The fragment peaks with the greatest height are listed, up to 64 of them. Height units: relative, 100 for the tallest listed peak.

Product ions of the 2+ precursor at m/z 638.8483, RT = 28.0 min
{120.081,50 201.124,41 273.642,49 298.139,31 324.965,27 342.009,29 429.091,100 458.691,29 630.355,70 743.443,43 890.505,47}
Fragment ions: y6 = 630.355, y7 = 743.443, y8 = 890.505, b3-H2O = 298.139, a2 = 201.124, imm. F = 120.081
Matches:
1) VESAFIGVTTPR (confidence 90%)
Elemental formula: C57H93N15O18
Share of listed intensity explained: 54%
Backbone bonds with an ion: 3 of 11
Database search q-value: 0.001
Precursor neutral mass: 1275.682 Da

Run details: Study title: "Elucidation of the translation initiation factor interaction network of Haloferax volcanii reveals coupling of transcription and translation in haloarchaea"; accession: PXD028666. Material from Haloferax volcanii was analysed. Sample conditions: material: cytoplasmic extract, nickel affinity eluate; extract: His6-tag co-affinity isolation, tryptic digest. Digestion enzyme: trypsin. The fragmentation method was HCD, and the measurements were made on LTQ Orbitrap Velos.